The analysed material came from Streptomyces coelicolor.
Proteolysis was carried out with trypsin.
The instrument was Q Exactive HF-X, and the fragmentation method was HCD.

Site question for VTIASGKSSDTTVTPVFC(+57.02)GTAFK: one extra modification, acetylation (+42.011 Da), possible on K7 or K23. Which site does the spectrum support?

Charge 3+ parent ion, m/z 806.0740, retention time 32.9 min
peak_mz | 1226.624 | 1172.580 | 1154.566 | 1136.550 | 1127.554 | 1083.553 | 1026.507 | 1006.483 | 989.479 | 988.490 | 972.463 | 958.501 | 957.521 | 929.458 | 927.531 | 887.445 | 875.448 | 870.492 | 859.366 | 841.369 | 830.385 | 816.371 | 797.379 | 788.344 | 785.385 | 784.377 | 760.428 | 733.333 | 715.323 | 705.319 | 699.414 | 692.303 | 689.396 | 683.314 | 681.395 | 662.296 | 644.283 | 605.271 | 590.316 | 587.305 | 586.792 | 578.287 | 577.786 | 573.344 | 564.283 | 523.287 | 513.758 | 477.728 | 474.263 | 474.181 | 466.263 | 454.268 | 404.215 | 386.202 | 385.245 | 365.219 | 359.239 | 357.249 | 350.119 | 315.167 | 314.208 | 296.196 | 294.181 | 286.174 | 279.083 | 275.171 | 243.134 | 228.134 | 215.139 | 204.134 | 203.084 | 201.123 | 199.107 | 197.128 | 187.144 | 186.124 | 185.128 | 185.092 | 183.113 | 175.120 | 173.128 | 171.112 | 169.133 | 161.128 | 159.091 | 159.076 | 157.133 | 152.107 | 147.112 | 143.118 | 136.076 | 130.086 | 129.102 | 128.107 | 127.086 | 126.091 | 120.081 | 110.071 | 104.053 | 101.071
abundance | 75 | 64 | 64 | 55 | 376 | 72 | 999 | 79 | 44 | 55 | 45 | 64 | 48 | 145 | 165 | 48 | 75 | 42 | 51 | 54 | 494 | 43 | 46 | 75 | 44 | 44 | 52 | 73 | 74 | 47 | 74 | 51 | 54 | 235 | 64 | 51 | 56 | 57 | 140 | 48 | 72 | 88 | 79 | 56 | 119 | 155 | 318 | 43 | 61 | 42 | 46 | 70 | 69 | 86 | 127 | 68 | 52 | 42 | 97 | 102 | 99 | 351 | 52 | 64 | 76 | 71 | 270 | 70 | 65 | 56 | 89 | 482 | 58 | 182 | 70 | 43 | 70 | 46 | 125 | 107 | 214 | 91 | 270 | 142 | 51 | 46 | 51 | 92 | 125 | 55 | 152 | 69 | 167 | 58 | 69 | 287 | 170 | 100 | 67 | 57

The location is K7: VTIASGK(+42.01)SSDTTVTPVFC(+57.02)GTAFK. Supporting ion data: y7 at 830.385, y9 at 1026.507 and y10 at 1127.554. Fit: K7, not K23.

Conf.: 99%
What each peak is: 147.112 y1, 294.181 y2, 365.219 y3, 183.113 y3++, 466.263 y4, 523.287 y5, 683.314 y6, 830.385 y7, 929.458 y8, 1026.507 y9, 513.758 y9++, 1127.554 y10, 564.283 y10++, 1226.624 y11, 201.123 b2, 314.208 b3, 385.245 b4, 988.490 b10, 129.102 y1-H2O, 130.086 y1-NH3, 296.196 b3-H2O, 454.268 b5-H2O, 681.395 b7-H2O, 1172.580 b12-H2O, 586.792 b12-H2O++, 173.128 a2, 357.249 a4, 157.133 IA-CO internal, 159.076 AS internal, 169.133 PV-CO internal, 171.112 TP-CO internal, 185.128 IA internal, 187.144 TI-CO internal, 197.128 PV internal, 199.107 TP internal, 215.139 TI internal, 228.134 GK(+42.01) internal, 286.174 TIA internal, 315.167 SGK(+42.01) internal, 386.202 ASGK(+42.01) internal, 662.296 PVFC(+57.02)GT internal, 120.081 imm. F, 126.091 imm. K(ac)-NH3, 143.118 imm. K(ac)